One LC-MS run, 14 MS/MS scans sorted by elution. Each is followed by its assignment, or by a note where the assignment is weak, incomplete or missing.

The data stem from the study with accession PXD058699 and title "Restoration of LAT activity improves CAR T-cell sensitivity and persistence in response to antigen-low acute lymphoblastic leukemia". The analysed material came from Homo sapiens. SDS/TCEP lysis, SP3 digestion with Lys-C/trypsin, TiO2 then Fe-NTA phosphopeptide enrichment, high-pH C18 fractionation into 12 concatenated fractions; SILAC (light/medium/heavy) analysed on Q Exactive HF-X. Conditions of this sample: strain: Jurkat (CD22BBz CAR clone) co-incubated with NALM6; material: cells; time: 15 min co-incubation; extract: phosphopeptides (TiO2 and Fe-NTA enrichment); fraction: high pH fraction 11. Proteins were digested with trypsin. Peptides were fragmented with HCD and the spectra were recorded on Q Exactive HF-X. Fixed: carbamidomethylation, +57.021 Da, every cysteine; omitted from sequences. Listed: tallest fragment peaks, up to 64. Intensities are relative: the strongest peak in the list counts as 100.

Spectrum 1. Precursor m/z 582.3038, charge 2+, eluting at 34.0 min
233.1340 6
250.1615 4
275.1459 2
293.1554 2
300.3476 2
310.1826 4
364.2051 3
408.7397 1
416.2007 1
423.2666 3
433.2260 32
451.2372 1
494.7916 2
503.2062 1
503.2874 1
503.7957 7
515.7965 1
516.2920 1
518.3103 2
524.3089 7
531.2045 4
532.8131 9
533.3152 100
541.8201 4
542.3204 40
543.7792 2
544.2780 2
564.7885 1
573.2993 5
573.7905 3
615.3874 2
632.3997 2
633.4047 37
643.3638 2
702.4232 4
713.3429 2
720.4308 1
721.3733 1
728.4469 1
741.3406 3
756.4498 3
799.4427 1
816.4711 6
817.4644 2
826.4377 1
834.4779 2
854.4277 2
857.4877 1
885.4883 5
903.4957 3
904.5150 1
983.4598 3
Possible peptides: {"SR[Label:13C(6)]NS[Phospho]PLLER[Label:13C(6)]": "almost certain, 99%"}
Precursor error: +2.7 ppm; Explained intensity: 69%
Assignments: 233.1340 = b2-NH3, 250.1615 = b2, 293.1554 = y2-NH3, 310.1826 = y2, 364.2051 = b3, 408.7397 = y7-H3PO4++, 423.2666 = y3, 433.2260 = b4-H3PO4, 503.2062 = a4, 531.2045 = b4, 533.3152 = p-H3PO4++, 573.2993 = p-H2O++, 573.7905 = p-NH3++, 633.4047 = y5, 643.3638 = b6-H3PO4, 702.4232 = y6-H3PO4, 713.3429 = a6, 741.3406 = b6, 756.4498 = b7-H3PO4, 816.4711 = y7-H3PO4, 854.4277 = b7, 885.4883 = b8-H3PO4, 983.4598 = b8

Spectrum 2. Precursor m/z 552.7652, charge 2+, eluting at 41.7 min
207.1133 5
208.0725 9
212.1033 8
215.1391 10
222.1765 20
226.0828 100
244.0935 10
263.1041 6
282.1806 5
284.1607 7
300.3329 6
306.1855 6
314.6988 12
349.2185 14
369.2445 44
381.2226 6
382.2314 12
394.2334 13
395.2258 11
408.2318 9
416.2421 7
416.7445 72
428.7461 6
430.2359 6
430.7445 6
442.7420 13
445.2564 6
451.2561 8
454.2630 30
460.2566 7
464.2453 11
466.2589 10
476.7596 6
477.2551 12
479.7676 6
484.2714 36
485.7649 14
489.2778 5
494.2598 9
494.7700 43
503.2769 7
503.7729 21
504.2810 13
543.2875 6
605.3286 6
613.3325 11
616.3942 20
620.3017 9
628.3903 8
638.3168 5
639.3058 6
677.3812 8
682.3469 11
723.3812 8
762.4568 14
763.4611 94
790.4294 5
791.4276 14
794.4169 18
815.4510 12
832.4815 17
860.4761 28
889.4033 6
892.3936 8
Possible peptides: {"SSS[Phospho]FK[Label:2H(4)]DFAK[Label:2H(4)]": "highly likely, 95%"}
Precursor error: +1.7 ppm; Explained intensity: 39%
Assignments: 222.1765 = y2, 244.0935 = b3-H3PO4, 369.2445 = y3, 382.2314 = y6++, 395.2258 = internal FK[Label:2H(4)]D, 416.7445 = y7-H3PO4++, 460.2566 = y8-H3PO4++, 466.2589 = y4-H2O, 484.2714 = y4, 503.7729 = p-H3PO4++, 616.3942 = y5, 638.3168 = b6-H3PO4, 763.4611 = y6, 832.4815 = y7-H3PO4

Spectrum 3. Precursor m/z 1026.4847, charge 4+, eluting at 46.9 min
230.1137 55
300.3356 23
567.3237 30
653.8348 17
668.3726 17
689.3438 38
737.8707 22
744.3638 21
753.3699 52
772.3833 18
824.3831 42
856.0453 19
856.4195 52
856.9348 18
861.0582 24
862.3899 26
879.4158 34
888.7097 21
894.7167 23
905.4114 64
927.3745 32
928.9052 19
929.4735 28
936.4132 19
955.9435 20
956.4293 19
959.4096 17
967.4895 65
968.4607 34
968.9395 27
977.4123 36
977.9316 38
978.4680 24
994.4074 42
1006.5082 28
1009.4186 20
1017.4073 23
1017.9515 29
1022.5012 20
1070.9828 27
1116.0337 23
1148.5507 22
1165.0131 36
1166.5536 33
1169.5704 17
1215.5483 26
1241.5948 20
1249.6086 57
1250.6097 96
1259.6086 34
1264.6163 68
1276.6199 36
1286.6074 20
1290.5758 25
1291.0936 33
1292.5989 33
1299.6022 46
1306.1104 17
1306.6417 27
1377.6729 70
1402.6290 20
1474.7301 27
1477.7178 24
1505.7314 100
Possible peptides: {"TQSEESR[Label:13C(6)]PQSLQQPATSTTETPAS[Phospho]PAHTTPQTQSTSGR[Label:13C(6)]": "highly likely, 90%"}
Precursor error: +4.4 ppm; Explained intensity: 55%
Assignments: 230.1137 = b2, 653.8348 = y12++, 689.3438 = b12++, 737.8707 = y14++, 744.3638 = b13-H2O++, 753.3699 = b13++, 772.3833 = y15-H3PO4++, 824.3831 = b7, 856.4195 = y17-H3PO4++, 879.4158 = b16-NH3++, 905.4114 = y17++, 955.9435 = y18++, 967.4895 = y9, 1070.9828 = y20++, 1116.0337 = y22-H3PO4++, 1165.0131 = y22++, 1166.5536 = y23-H3PO4++, 1169.5704 = y11, 1215.5483 = y23++, 1249.6086 = b11, 1250.6097 = y25-H3PO4++, 1290.5758 = y25-H2O++, 1291.0936 = y25-NH3++, 1299.6022 = y25++, 1306.6417 = y12, 1377.6729 = b12, 1474.7301 = y14, 1505.7314 = b13

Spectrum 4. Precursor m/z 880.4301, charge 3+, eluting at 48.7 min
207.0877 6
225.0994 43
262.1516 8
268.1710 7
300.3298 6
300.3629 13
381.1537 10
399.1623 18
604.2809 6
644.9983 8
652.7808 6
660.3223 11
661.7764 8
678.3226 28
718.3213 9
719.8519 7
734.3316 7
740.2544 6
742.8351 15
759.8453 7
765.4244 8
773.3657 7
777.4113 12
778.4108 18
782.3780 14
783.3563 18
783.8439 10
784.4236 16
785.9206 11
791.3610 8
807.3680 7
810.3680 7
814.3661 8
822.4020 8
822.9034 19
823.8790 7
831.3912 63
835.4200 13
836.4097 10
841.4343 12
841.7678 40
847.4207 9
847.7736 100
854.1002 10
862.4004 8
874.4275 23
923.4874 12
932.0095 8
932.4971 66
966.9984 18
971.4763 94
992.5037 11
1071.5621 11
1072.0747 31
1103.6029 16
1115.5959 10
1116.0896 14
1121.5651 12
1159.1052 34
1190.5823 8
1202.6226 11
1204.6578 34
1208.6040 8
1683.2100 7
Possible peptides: {"HSSSPLS[Phospho]PGGPTHLTK[Label:2H(4)]PTTTSSSER[Label:13C(6)]": "almost certain, 98%"}
Precursor error: +1.9 ppm; Explained intensity: 58%
Assignments: 207.0877 = b2-H2O, 225.0994 = b2, 381.1537 = b4-H2O, 399.1623 = b4, 652.7808 = b13-H2O++, 661.7764 = b13++, 678.3226 = b7-H3PO4, 718.3213 = b14++, 719.8519 = b15-H3PO4++, 759.8453 = b15-H2O++, 773.3657 = y7, 778.4108 = y14++, 785.9206 = b16-H3PO4++, 847.7736 = p-H3PO4+++, 874.4275 = y8, 923.4874 = y18-H2O++, 932.4971 = y18++, 966.9984 = y19-H3PO4++, 971.4763 = y9, 1072.0747 = y21-H3PO4++, 1103.6029 = y10, 1115.5959 = y22-H3PO4++, 1116.0896 = y22-H3PO4++ isotope, 1159.1052 = y23-H3PO4++, 1202.6226 = y24-H3PO4++, 1204.6578 = y11

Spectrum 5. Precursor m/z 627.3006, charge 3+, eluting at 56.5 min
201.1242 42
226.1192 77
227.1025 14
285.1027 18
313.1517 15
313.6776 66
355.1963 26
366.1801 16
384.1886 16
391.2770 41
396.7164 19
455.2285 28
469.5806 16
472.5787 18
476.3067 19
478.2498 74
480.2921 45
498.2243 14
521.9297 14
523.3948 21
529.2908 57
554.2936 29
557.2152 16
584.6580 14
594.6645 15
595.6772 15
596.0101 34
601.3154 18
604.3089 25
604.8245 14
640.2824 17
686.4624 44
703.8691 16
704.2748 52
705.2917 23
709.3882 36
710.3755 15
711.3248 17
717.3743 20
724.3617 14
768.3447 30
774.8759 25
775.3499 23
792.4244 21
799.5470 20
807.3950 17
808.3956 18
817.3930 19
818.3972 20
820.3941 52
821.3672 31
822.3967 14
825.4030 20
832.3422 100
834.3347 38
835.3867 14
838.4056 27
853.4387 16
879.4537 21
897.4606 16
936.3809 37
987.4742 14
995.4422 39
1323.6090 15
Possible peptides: {"LSMPQSAAVSTT[Phospho]PPHNR[Label:13C(6)]": "more likely than not, 65%"}
Assignments: 201.1242 = b2, 313.6776 = y5++, 355.1963 = y6-H3PO4++, 498.2243 = y8++, 529.2908 = y4, 709.3882 = y6-H3PO4, 774.8759 = y14++, 897.4606 = y8-H3PO4, 995.4422 = y8, 1323.6090 = y12

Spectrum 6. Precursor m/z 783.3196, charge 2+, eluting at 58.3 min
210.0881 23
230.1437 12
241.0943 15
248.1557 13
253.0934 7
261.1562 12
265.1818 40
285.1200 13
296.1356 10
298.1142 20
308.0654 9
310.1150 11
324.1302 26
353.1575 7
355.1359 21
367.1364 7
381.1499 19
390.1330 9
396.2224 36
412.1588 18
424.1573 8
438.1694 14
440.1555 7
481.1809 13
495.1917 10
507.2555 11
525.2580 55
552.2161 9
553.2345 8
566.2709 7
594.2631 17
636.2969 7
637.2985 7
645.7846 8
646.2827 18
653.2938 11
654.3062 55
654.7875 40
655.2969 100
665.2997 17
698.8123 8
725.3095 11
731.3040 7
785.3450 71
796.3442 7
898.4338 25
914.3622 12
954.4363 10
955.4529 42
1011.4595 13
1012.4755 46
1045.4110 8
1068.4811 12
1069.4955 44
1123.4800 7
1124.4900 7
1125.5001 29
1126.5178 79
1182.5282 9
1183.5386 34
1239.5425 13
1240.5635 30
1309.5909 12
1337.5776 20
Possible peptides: {"ASS[Phospho]GGGGGGLMEEMNK[Label:2H(4)]": "highly likely, 95%", "AS[Phospho]SGGGGGGLMEEMNK[Label:2H(4)]": "less likely, 5%"}
Positional isomers that this scan does not fully resolve.
Precursor error: +2.9 ppm; Explained intensity: 57%
Assignments for the leading candidate: 248.1557 = y2-NH3, 265.1818 = y2, 285.1200 = b4-H3PO4, 308.0654 = b3-H2O, 390.1330 = internal MEE, 396.2224 = y3, 507.2555 = y4-H2O, 525.2580 = y4, 636.2969 = y5-H2O, 654.3062 = y5, 655.2969 = y14-H3PO4++, 698.8123 = y15-H3PO4++, 785.3450 = y6, 898.4338 = y7, 955.4529 = y8, 1012.4755 = y9, 1069.4955 = y10, 1126.5178 = y11, 1183.5386 = y12, 1240.5635 = y13, 1309.5909 = y14-H3PO4

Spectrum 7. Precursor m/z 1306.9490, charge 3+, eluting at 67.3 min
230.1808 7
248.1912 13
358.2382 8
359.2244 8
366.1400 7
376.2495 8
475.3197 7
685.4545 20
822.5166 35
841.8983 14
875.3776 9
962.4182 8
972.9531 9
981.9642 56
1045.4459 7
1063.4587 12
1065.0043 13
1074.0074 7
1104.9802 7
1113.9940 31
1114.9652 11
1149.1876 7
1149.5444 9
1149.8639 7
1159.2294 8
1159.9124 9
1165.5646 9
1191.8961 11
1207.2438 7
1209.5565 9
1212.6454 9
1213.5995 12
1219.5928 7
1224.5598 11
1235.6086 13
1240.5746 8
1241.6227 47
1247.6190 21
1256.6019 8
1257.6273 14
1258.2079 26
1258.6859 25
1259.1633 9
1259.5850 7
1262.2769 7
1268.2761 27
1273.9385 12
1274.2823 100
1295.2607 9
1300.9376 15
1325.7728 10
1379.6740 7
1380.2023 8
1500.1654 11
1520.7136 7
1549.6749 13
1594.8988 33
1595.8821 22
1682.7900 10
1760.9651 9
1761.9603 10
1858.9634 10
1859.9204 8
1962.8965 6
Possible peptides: {"SPQNSHSHSTPSSSVR[Label:13C(6)]PNS[Phospho]PS[Phospho]PTALAFGDHPIVQPK[Label:2H(4)]": "highly likely, 90%"}
Precursor error: +3.0 ppm; Explained intensity: 50%
Assignments: 230.1808 = y2-H2O, 248.1912 = y2, 358.2382 = y3-H2O, 359.2244 = y3-NH3, 376.2495 = y3, 475.3197 = y4, 685.4545 = y6, 822.5166 = y7, 841.8983 = b16++, 875.3776 = b8, 962.4182 = b9, 981.9642 = b19-H3PO4++, 1045.4459 = b10-H2O, 1063.4587 = b10, 1113.9940 = b21-H3PO4++, 1274.2823 = p-H3PO4+++, 1300.9376 = p-H2O+++, 1325.7728 = y12, 1500.1654 = b29-H3PO4++, 1594.8988 = y15, 1682.7900 = b16, 1760.9651 = y17-H3PO4, 1761.9603 = y17-H3PO4 isotope, 1858.9634 = y17, 1962.8965 = b19-H3PO4

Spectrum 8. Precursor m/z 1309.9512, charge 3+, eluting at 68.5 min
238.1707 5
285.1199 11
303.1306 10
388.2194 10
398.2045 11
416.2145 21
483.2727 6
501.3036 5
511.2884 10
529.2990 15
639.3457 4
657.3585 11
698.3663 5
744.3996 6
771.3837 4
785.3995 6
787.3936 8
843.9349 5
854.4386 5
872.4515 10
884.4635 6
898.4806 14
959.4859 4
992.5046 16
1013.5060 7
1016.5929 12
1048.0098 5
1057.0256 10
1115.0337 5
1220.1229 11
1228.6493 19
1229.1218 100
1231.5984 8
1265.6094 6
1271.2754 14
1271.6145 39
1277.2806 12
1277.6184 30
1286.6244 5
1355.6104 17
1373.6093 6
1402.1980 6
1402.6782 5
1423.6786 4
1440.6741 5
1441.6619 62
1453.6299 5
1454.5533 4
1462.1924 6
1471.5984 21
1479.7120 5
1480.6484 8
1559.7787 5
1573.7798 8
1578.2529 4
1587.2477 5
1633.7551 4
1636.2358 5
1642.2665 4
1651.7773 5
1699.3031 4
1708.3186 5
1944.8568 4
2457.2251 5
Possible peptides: {"SGSALLQSQSS[Phospho]TEDPK[Label:2H(4)]DEPAELK[Label:2H(4)]PDSEDLSSQSSASK[Label:2H(4)]": "about even, 60%", "SGSALLQSQSST[Phospho]EDPK[Label:2H(4)]DEPAELK[Label:2H(4)]PDSEDLSSQSSASK[Label:2H(4)]": "less likely, 30%", "SGSALLQSQS[Phospho]STEDPK[Label:2H(4)]DEPAELK[Label:2H(4)]PDSEDLSSQSSASK[Label:2H(4)]": "less likely, 10%"}
Positional isomers that this scan does not fully resolve.
Assignments for the leading candidate: 238.1707 = y2, 285.1199 = b4-H2O, 303.1306 = b4, 388.2194 = a5, 398.2045 = b5-H2O, 416.2145 = b5, 483.2727 = y5, 501.3036 = a6, 511.2884 = b6-H2O, 529.2990 = b6, 639.3457 = b7-H2O, 657.3585 = b7, 698.3663 = y7, 744.3996 = b8, 785.3995 = y8, 787.3936 = y15++, 843.9349 = y16++, 854.4386 = b9-H2O, 872.4515 = b9, 898.4806 = y9, 959.4859 = b10, 992.5046 = y19++, 1013.5060 = y10, 1048.0098 = y20-H2O++, 1057.0256 = y20++, 1220.1229 = y23-H2O++, 1229.1218 = y23++, 1277.2806 = p-H3PO4+++, 1277.6184 = y24-H2O++, 1286.6244 = y24++, 1373.6093 = b14-H3PO4, 1441.6619 = y14, 1454.5533 = b14-NH3, 1471.5984 = b14, 1479.7120 = y28-H3PO4++, 1573.7798 = y15, 1587.2477 = y30-H3PO4++, 1636.2358 = y30++, 1944.8568 = b18, 2457.2251 = y23

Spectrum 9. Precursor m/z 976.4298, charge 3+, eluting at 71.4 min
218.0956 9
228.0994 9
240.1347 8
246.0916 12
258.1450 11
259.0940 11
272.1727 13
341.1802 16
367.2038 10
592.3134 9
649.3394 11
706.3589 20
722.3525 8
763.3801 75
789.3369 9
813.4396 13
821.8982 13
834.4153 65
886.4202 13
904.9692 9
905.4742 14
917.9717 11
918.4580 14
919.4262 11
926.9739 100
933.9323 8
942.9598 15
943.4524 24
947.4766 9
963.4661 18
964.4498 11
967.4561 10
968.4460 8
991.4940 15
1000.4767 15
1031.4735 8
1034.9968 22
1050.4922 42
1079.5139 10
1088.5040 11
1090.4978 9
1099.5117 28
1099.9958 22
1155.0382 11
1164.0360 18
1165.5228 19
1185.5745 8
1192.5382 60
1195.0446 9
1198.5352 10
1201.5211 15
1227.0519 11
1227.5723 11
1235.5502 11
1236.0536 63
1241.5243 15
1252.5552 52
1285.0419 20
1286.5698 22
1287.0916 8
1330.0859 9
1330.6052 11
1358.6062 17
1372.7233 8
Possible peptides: {"LGSTSGEES[Phospho]DLER[Label:13C(6)]EVSDSEAGGGPQGER[Label:13C(6)]": "almost certain, 99%"}
Precursor error: +5.9 ppm; Explained intensity: 59%
Assignments: 240.1347 = b3-H2O, 258.1450 = b3, 259.0940 = internal EE, 341.1802 = b4-H2O, 367.2038 = y3, 592.3134 = y5, 649.3394 = y6, 706.3589 = y7, 763.3801 = y8, 821.8982 = y16++, 834.4153 = y9, 886.4202 = y17++, 933.9323 = b18-H3PO4++, 942.9598 = y18++, 963.4661 = y10, 1000.4767 = y19++, 1034.9968 = y20-H3PO4++, 1050.4922 = y11, 1099.5117 = y21-H3PO4++, 1164.0360 = y22-H3PO4++, 1165.5228 = y12, 1192.5382 = y23-H3PO4++, 1236.0536 = y24-H3PO4++, 1241.5243 = y23++, 1252.5552 = y13, 1285.0419 = y24++, 1286.5698 = y25-H3PO4++, 1330.0859 = y26-H3PO4++, 1358.6062 = y27-H3PO4++

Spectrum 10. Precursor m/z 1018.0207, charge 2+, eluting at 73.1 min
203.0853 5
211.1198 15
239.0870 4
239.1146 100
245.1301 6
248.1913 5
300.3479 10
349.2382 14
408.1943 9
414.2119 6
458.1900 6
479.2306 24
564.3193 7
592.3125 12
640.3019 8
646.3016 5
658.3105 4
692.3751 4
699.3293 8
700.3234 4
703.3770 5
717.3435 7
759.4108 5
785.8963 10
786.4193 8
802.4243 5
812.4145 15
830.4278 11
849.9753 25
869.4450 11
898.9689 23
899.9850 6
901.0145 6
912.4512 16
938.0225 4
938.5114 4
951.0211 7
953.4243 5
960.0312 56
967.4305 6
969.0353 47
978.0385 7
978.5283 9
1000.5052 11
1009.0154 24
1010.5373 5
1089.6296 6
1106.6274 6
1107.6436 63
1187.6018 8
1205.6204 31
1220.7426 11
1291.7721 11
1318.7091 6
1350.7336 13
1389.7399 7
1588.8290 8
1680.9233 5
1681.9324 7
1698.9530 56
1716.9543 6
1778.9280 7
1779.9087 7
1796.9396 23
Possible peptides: {"HTPFYALPSSLER[Label:13C(6)]T[Phospho]PTK[Label:2H(4)]": "more likely than not, 70%", "HTPFYALPSS[Phospho]LER[Label:13C(6)]TPTK[Label:2H(4)]": "less likely, 5%", "HTPFYALPSSLER[Label:13C(6)]TPT[Phospho]K[Label:2H(4)]": "less likely, 5%"}
Positional isomers that this scan does not fully resolve.
Assignments for the leading candidate: 211.1198 = a2, 239.1146 = b2, 245.1301 = internal PF, 349.2382 = y3, 408.1943 = internal PFY, 479.2306 = internal PFYA, 592.3125 = internal PFYAL, 646.3016 = b5, 692.3751 = y5, 699.3293 = b6-H2O, 717.3435 = b6, 802.4243 = a7, 812.4145 = b7-H2O, 830.4278 = b7, 849.9753 = y15-H3PO4++, 898.9689 = y15++, 969.0353 = p-H3PO4++, 1009.0154 = p-H2O++, 1107.6436 = y10-H3PO4, 1187.6018 = y10-H2O, 1205.6204 = y10, 1220.7426 = y11-H3PO4, 1291.7721 = y12-H3PO4, 1318.7091 = y11, 1389.7399 = y12, 1588.8290 = b14-H3PO4, 1698.9530 = y15-H3PO4, 1778.9280 = y15-H2O, 1779.9087 = y15-NH3, 1796.9396 = y15

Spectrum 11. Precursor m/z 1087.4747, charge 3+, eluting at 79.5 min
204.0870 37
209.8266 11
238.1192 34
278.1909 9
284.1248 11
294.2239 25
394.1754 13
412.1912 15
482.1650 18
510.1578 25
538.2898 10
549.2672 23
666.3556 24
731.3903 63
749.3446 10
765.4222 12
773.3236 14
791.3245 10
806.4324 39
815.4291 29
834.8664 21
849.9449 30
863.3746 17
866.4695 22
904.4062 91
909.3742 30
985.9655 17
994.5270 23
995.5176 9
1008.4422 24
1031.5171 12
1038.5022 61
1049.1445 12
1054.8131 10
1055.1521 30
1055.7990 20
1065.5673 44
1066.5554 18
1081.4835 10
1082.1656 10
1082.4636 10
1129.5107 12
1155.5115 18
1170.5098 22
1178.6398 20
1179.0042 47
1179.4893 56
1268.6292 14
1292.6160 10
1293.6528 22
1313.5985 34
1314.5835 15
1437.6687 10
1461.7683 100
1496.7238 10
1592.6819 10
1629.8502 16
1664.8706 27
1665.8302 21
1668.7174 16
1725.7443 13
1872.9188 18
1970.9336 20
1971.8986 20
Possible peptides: {"R[Label:13C(6)]CSS[Phospho]TLLPGAYENGPEEGTFVCAEHCAR[Label:13C(6)]": "about even, 40%", "R[Label:13C(6)]CS[Phospho]STLLPGAYENGPEEGTFVCAEHCAR[Label:13C(6)]": "less likely, 35%", "R[Label:13C(6)]CSST[Phospho]LLPGAYENGPEEGTFVCAEHCAR[Label:13C(6)]": "less likely, 15%"}
Positional isomers that this scan does not fully resolve.
Assignments for the leading candidate: 284.1248 = internal GPE, 549.2672 = y4, 749.3446 = y6, 791.3245 = b6, 806.4324 = b7-H3PO4, 834.8664 = y14++, 863.3746 = y15++, 904.4062 = b7, 909.3742 = y7, 1008.4422 = y8, 1054.8131 = p-H3PO4+++, 1055.1521 = p-H3PO4+++ isotope, 1129.5107 = b10, 1155.5115 = y9, 1179.0042 = y21++, 1592.6819 = b14, 1668.7174 = y14, 1725.7443 = y15

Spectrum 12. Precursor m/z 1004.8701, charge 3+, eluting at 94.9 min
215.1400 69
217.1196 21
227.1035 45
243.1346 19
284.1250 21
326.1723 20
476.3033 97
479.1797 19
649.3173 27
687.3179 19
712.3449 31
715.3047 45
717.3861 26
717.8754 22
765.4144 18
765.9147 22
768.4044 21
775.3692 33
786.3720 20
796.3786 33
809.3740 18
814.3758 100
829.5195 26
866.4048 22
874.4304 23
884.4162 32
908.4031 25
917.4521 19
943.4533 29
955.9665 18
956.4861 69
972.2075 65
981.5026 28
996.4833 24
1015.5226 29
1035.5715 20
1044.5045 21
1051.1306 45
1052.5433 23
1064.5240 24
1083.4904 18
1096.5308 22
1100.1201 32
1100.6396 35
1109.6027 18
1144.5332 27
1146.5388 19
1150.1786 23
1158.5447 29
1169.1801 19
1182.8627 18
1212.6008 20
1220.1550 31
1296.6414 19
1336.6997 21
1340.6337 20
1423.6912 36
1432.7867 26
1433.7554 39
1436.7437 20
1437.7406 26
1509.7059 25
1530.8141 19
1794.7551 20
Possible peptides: {"GYEEVHVPALK[Label:2H(4)]PK[Label:2H(4)]PFGS[Phospho]EEQLLPVEK[Label:2H(4)]": "about even, 60%"}
Assignments: 326.1723 = internal PVE, 476.3033 = y4, 479.1797 = b4, 715.3047 = b6, 814.3758 = b7, 972.2075 = p-H3PO4+++, 1051.1306 = y19-H3PO4++, 1100.1201 = y19++, 1169.1801 = y21-H3PO4++, 1212.6008 = b21++, 1220.1550 = b22-H3PO4++

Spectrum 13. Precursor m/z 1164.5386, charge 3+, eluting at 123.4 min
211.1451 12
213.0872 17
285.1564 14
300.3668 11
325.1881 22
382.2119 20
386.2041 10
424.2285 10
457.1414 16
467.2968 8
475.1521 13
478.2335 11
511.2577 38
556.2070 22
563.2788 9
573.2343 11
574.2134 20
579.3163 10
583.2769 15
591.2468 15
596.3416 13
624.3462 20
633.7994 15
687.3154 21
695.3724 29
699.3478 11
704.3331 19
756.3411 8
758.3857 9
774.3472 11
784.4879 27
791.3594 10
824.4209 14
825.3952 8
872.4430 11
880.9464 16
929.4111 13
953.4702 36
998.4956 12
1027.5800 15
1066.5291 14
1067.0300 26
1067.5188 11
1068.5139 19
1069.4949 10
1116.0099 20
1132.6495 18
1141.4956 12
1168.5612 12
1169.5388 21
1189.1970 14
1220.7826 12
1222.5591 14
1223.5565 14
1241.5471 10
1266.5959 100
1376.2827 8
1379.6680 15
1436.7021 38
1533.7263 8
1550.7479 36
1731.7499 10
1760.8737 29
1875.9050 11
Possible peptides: {"QM[Oxidation]DTVLSSS[Phospho]PDVLFDPINGLTPDEEALSNER[Label:13C(6)]": "more likely than not, 80%", "QM[Oxidation]DTVLSS[Phospho]SPDVLFDPINGLTPDEEALSNER[Label:13C(6)]": "less likely, 15%"}
Positional isomers that this scan does not fully resolve.
Assignments for the leading candidate: 211.1451 = internal PI, 213.0872 = internal PD, 285.1564 = internal ING, 325.1881 = internal PIN, 382.2119 = internal PING, 386.2041 = internal NGLT, 424.2285 = y3, 475.1521 = b4-NH3, 511.2577 = y4, 573.2343 = b5-H2O, 574.2134 = b5-NH3, 583.2769 = y10++, 591.2468 = b5, 596.3416 = internal PINGLT, 624.3462 = y5, 633.7994 = y11++, 687.3154 = b6-NH3, 695.3724 = y6, 704.3331 = b6, 774.3472 = b7-NH3, 791.3594 = b7, 824.4209 = y7, 872.4430 = y16-NH3++, 880.9464 = y16++, 953.4702 = y8, 1266.5959 = y11, 1379.6680 = y12, 1436.7021 = y13, 1533.7263 = y14-NH3, 1550.7479 = y14, 1731.7499 = b15, 1760.8737 = y16, 1875.9050 = y17

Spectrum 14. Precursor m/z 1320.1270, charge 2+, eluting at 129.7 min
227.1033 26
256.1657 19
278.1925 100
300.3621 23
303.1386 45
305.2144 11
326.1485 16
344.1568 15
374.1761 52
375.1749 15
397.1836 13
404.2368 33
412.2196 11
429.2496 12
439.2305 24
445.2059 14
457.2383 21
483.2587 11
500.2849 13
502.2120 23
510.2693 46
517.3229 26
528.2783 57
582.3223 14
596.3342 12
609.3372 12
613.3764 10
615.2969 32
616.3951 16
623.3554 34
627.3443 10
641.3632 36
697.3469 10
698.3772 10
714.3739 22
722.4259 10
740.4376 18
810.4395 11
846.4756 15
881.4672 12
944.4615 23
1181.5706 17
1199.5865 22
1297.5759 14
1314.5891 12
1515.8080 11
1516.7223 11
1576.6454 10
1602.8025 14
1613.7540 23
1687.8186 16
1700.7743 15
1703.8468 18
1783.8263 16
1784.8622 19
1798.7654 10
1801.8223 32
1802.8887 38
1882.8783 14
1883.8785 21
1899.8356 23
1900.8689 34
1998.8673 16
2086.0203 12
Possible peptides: {"GGGTALAIVTSGELDS[Phospho]SVTEVLGS[Phospho]PR[Label:13C(6)]": "more likely than not, 65%", "GGGTALAIVTSGELDSS[Phospho]VTEVLGS[Phospho]PR[Label:13C(6)]": "less likely, 35%"}
Positional isomers that this scan does not fully resolve.
Assignments for the leading candidate: 256.1657 = internal ALA, 278.1925 = y2, 326.1485 = b5-H2O, 344.1568 = b5, 404.2368 = y4-H3PO4, 429.2496 = a6, 439.2305 = b6-H2O, 457.2383 = b6, 500.2849 = a7, 502.2120 = y4, 510.2693 = b7-H2O, 517.3229 = y5-H3PO4, 528.2783 = b7, 615.2969 = y5, 616.3951 = y6-H3PO4, 623.3554 = b8-H2O, 641.3632 = b8, 697.3469 = y6-NH3, 714.3739 = y6, 722.4259 = b9-H2O, 740.4376 = b9, 846.4756 = y8-H3PO4, 944.4615 = y8, 1199.5865 = y11-H3PO4, 1297.5759 = y11, 1314.5891 = y12-H3PO4, 1613.7540 = y15-H3PO4, 1700.7743 = y16-H3PO4, 1798.7654 = y16, 1801.8223 = y17-H3PO4, 1899.8356 = y17, 1900.8689 = y18-H3PO4, 1998.8673 = y18